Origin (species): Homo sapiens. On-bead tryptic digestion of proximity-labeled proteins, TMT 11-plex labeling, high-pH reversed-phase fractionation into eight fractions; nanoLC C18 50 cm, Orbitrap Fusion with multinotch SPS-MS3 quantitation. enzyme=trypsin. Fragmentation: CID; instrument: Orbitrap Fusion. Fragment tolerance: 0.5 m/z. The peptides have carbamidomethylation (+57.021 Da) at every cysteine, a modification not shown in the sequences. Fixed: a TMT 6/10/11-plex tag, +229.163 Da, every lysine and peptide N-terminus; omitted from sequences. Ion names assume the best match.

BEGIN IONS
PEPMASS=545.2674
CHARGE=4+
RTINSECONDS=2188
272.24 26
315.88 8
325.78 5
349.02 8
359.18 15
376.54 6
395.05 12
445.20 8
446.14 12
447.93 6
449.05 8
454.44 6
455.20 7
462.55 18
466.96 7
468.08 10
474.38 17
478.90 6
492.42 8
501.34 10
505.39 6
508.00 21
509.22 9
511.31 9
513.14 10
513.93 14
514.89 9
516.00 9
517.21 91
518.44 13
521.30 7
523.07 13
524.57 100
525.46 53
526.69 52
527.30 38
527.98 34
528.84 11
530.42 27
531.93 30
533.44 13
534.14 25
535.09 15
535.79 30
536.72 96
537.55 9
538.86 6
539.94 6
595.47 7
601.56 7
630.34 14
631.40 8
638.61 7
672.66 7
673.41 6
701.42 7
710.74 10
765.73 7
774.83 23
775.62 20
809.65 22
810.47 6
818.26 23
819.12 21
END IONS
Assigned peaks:
| m/z | ion |
|---|---|
| 359.18 | y3 |
| 445.20 | b2 |
| 446.14 | y4 |
| 517.21 | b14 3+ |
| 524.57 | y11 2+ |
| 530.42 | a3 |
| 630.34 | y6 |
| 638.61 | b11 2+ |
| 710.74 | b13 2+ |
| 774.83 | b14 2+ |
| 809.65 | b6 or b15-H2O 2+ |
Call: QSLGHGQHGSGSGQ(+0.98)SPSPSR, probability 45% / QSLGHGQ(+0.98)HGSGSGQSPSPSR, probability 35% / Q(+0.98)SLGHGQHGSGSGQSPSPSR, probability 10%
These differ only in where the modification sits.
From protein: Hornerin (HRNR, Q86YZ3)